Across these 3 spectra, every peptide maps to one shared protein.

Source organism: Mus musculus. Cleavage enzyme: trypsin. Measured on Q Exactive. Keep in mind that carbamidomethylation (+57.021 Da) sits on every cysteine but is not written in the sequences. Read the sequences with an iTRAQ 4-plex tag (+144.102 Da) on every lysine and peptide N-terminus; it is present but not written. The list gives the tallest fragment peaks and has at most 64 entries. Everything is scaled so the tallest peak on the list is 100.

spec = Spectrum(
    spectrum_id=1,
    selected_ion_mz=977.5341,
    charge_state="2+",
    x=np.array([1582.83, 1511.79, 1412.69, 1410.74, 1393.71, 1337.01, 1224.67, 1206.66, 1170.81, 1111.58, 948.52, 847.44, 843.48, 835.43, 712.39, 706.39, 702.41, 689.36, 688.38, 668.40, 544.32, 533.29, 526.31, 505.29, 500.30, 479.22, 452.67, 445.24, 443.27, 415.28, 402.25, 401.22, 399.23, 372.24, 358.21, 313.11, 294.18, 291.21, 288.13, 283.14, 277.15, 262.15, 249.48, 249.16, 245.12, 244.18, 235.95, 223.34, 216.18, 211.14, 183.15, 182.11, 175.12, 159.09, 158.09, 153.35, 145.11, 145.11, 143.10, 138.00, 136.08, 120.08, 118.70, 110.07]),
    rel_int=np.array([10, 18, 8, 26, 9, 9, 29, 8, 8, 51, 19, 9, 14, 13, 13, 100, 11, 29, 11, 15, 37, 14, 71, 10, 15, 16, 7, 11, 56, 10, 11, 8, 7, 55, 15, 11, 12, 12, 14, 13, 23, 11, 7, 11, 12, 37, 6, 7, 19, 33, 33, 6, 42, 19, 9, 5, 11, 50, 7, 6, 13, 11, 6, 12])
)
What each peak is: 120.08 (imm(F)), 136.08 (imm(Y)), 145.11 (tag ion), 158.09 (y1-NH3), 159.09 (imm(W)), 175.12 (y1), 183.15 (int(PI-CO)), 211.14 (int(PI)), 216.18 (a1), 244.18 (b1), 245.12 (y2-NH3), 249.16 (int(LY-CO)), 262.15 (y2), 277.15 (int(LY)), 288.13 (int(TW)), 358.21 (int(PIF)), 372.24 (b2), 401.22 (int(TWL)), 415.28 (a3), 443.27 (b3), 445.24 (int(PIFS)), 479.22 (y4-NH3), 526.31 (b4-H2O), 544.32 (b4), 688.38 (y6-H2O), 689.36 (y6-NH3), 706.39 (y6), 712.39 (b5-H2O), 835.43 (y7), 843.48 (b6), 948.52 (y8), 1111.58 (y9), 1206.66 (y10-H2O), 1224.67 (y10), 1393.71 (y11-NH3), 1410.74 (y11), 1511.79 (y12), 1582.83 (y13)
Candidate sequences:
1) VQATWLYLEPIFSSR: 99%

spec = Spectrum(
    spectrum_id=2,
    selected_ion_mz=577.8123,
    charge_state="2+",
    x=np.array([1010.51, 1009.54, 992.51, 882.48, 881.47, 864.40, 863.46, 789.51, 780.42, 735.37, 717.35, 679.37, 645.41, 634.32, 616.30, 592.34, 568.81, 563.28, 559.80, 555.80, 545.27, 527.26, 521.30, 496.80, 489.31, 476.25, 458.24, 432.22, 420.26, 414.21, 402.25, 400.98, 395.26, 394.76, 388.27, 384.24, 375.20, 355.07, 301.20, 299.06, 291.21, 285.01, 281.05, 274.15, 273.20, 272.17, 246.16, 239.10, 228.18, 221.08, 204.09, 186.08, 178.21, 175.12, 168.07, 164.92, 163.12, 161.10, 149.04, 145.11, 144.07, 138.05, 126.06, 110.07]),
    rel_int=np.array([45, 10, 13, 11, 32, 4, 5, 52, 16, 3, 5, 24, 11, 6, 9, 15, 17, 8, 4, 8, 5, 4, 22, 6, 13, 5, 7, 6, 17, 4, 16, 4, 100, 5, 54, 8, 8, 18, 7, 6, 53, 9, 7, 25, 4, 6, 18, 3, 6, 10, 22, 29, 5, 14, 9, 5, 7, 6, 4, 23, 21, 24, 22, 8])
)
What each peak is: 145.11 (tag ion), 246.16 (a1), 273.20 (y1-H2O), 274.15 (b1), 291.21 (y1), 375.20 (b2), 402.25 (y2-H2O), 420.26 (y2), 458.24 (b3-H2O), 476.25 (b3), 521.30 (y3), 545.27 (b4-H2O), 563.28 (b4), 568.81 (p-H2O(2+)), 592.34 (y4), 616.30 (b5-H2O), 634.32 (b5), 679.37 (y5), 717.35 (b6-H2O), 735.37 (b6), 780.42 (y6), 863.46 (y7-H2O), 864.40 (b7), 881.47 (y7)
Candidate sequences:
1) ETTSATEK: 99%

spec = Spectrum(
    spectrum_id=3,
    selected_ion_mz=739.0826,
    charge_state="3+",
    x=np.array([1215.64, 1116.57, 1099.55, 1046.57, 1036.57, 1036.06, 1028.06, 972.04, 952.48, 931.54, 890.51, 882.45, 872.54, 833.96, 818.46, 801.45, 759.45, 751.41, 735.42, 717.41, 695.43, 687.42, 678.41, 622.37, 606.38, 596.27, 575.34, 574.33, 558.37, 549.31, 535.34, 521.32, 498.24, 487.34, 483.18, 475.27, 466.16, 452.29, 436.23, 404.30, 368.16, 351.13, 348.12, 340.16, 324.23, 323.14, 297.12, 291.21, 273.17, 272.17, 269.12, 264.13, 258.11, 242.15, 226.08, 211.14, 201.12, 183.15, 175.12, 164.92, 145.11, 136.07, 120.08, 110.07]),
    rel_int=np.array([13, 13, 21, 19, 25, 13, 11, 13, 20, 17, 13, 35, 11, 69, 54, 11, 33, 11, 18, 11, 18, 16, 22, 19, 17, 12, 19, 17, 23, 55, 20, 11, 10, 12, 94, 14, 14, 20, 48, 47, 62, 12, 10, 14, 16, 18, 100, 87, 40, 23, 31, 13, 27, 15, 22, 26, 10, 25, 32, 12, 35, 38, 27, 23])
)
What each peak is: 120.08 (imm(F)), 136.07 (imm(Y)), 145.11 (tag ion), 175.12 (y1), 269.12 (int(NPG)), 272.17 (y2), 273.17 (b1), 324.23 (int(IPL)), 436.23 (b2), 452.29 (int(PLIQ)), 521.32 (a3), 549.31 (b3), 678.41 (y6-NH3), 695.43 (y6), 759.45 (b5), 833.96 (y14(2+)), 872.54 (b6), 890.51 (y15(2+)), 952.48 (y8-NH3), 972.04 (y16(2+)), 1099.55 (y9-NH3), 1116.57 (y9), 1215.64 (y10)
Candidate sequences:
1) QYIPLIQVFCNPGLRPR: 99%

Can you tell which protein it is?
Dynein axonemal heavy chain 7 (Dnah7a, E9Q0T8).